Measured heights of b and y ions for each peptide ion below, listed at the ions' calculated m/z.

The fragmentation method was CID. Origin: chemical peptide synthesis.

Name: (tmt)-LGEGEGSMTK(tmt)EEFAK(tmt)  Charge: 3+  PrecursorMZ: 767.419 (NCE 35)
```text
(343.254 18) = b1
(376.276 36) = y1
(400.276 9) = b2
(447.313 18) = y2
(529.318 36) = b3
(586.340 7) = b4
(594.381 44) = y3
(605.366 22) = y6++
(655.890 18) = y7++
(715.382 71) = b5
(721.410 11) = y8++
(723.424 31) = y4
(724.895 36) = b10++
(789.416 51) = b11++
(793.437 64) = y10++
(852.466 20) = y5
(853.937 78) = b12++
(857.958 7) = y11++
(859.436 7) = b7
(886.469 80) = y12++
(927.471 22) = b13++
(950.990 16) = y13++
(962.990 20) = b14++
(979.501 100) = y14++
(990.476 9) = b8
(1091.524 7) = b9
(1209.724 4) = y6
(1310.772 2) = y7
```

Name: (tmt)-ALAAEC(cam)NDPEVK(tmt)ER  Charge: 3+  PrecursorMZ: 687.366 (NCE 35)
```text
(301.207 1) = b1
(380.748 4) = y4++
(414.291 2) = b2
(485.328 4) = b3
(493.795 100) = y6++
(556.366 2) = b4
(788.385 1) = y11++
(823.904 1) = y12++
(880.446 1) = y13++
(943.490 5) = b13++
(986.583 1) = y6
(1074.509 29) = b8
```

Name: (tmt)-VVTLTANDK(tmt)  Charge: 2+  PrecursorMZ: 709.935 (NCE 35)
```text
(329.239 48) = b1
(376.276 100) = y1
(428.307 38) = b2
(491.303 10) = y2
(529.355 32) = b3
(605.346 21) = y3
(642.439 35) = b4
(676.383 35) = y4
(743.486 29) = b5
(777.430 59) = y5
(814.524 12) = b6
(890.514 25) = y6
(928.567 10) = b7
(991.562 59) = y7
(1043.593 88) = b8
(1090.631 63) = y8
```

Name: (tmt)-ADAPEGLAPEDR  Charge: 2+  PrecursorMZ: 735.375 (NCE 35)
```text
(290.146 16) = y2
(301.207 9) = b1
(416.234 97) = b2
(487.271 24) = b3
(516.241 14) = y4
(527.762 1) = y10++
(584.324 2) = b4
(587.278 8) = y5
(700.362 4) = y6
(713.367 38) = b5
(757.384 44) = y7
(770.388 9) = b6
(883.472 22) = b7
(886.427 3) = y8
(954.509 56) = b8
(983.479 45) = y9
(1054.516 100) = y10
(1169.543 13) = y11
(1180.605 26) = b10
(1295.632 57) = b11
```

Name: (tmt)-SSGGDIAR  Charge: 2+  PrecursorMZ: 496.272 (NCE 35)
```text
(175.119 15) = y1
(246.156 1) = y2
(317.202 4) = b1
(359.240 81) = y3
(404.234 3) = b2
(461.256 4) = b3
(474.267 6) = y4
(518.277 1) = b4
(531.289 2) = y5
(588.310 3) = y6
(633.304 100) = b5
(675.342 4) = y7
(746.388 12) = b6
(817.425 16) = b7
```

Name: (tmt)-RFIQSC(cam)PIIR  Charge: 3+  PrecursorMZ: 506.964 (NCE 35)
```text
(175.119 27) = y1
(193.639 6) = b1++
(249.674 5) = y4++
(267.173 5) = b2++
(288.203 6) = y2
(323.716 8) = b3++
(329.689 5) = y5++
(386.271 4) = b1
(387.745 15) = b4++
(401.287 5) = y3
(431.261 10) = b5++
(437.234 2) = y7++
(493.776 35) = y8++
(498.340 89) = y4
(511.276 26) = b6++
(533.340 5) = b2
(559.803 21) = b7++
(567.310 4) = y9++
(616.345 100) = b8++
(646.424 24) = b3
(658.370 38) = y5
(672.887 48) = b9++
(745.403 29) = y6
(774.482 2) = b4
(861.514 1) = b5
(873.461 8) = y7
(986.545 4) = y8
(1021.545 2) = b6
(1231.682 4) = b8
```

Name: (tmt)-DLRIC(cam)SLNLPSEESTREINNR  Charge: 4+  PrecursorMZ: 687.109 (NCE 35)
```text
(307.695 1) = b3++
(345.197 12) = b1
(403.205 1) = y3
(444.252 1) = b5++
(487.768 1) = b6++
(495.260 5) = y8++
(516.289 3) = y4
(559.781 14) = y9++
(601.332 10) = b8++
(645.331 4) = y5
(657.874 6) = b9++
(667.818 2) = y11++
(701.035 4) = b16+++
(706.400 2) = b10++
(711.352 1) = y18+++
(716.345 8) = y12++
(744.049 6) = b17+++
(749.916 2) = b11++
(772.887 3) = y13++
(781.744 2) = b18+++
(801.433 100) = y6
(814.437 12) = b12++
(819.758 8) = b19+++
(829.908 3) = y14++
(857.773 15) = b20+++
(878.959 5) = b13++
(886.450 4) = y15++
(887.497 1) = b5
(922.475 1) = b14++
(929.966 3) = y16++
(972.999 2) = b15++
(1009.982 2) = y17++
(1066.524 3) = y18++
(1201.656 1) = b8
(1314.740 1) = b9
```

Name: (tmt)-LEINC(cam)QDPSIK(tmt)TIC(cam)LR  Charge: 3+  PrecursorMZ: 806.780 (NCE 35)
```text
(472.297 2) = b2
(585.381 1) = b3
(658.900 100) = y9++
(662.365 1) = y5
(699.424 1) = b4
(917.479 1) = y13++
(974.021 2) = y14++
(987.513 1) = b6
(1038.543 2) = y15++
(1102.540 35) = b7
(1122.610 1) = b15++
(1132.707 4) = y7
(1316.792 1) = y9
```

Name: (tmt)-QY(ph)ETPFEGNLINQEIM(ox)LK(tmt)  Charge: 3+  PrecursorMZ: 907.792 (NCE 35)
```text
(318.701 3) = y3++
(358.229 4) = b1
(375.243 10) = y4++
(376.276 100) = y1
(439.765 3) = y5++
(489.360 47) = y2
(503.794 14) = y6++
(560.815 16) = y7++
(601.258 10) = b2
(617.357 19) = y8++
(636.395 63) = y3
(673.899 18) = y9++
(730.301 22) = b3
(730.921 18) = y10++
(749.479 62) = y4
(759.432 25) = y11++
(823.953 15) = y12++
(831.349 75) = b4
(878.522 70) = y5
(897.487 8) = y13++
(928.401 8) = b5
(946.013 33) = y14++
(996.537 14) = y15++
(1006.580 22) = y6
(1061.059 7) = y16++
(1075.470 34) = b6
(1120.623 78) = y7
(1182.573 10) = y17++
(1204.512 30) = b7
(1233.707 22) = y8
(1261.534 11) = b8
(1346.792 3) = y9
(1375.577 14) = b9
(1488.661 16) = b10
(1601.745 36) = b11
(1715.788 5) = b12
(1843.847 1) = b13
(1972.889 1) = b14
```

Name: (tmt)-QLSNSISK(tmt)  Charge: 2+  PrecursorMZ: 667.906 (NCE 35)
```text
(358.229 88) = b1
(376.276 44) = y1
(463.308 92) = y2
(471.313 56) = b2
(489.295 6) = y7++
(558.345 35) = b3
(576.392 35) = y3
(663.424 29) = y4
(672.388 8) = b4
(759.420 38) = b5
(777.467 37) = y5
(864.499 100) = y6
(872.504 40) = b6
(959.536 35) = b7
(977.583 100) = y7
```

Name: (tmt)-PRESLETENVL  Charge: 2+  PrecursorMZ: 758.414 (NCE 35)
```text
(471.266 4) = b6++
(521.790 2) = b7++
(586.311 10) = b8++
(612.367 2) = b3
(643.333 100) = b9++
(692.867 74) = b10++
(812.483 2) = b5
(941.525 5) = b6
(1042.573 2) = b7
(1171.616 5) = b8
(1285.659 5) = b9
```

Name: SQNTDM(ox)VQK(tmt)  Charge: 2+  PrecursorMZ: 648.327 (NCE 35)
```text
(216.098 12) = b2
(330.141 5) = b3
(376.276 80) = y1
(431.188 5) = b4
(433.236 4) = y5++
(483.760 1) = y6++
(504.334 100) = y2
(540.781 55) = y7++
(546.215 22) = b5
(603.403 45) = y3
(604.811 24) = y8++
(693.251 6) = b6
(750.438 30) = y4
(792.319 27) = b7
(865.465 34) = y5
(920.378 22) = b8
(966.513 29) = y6
(1080.556 20) = y7
```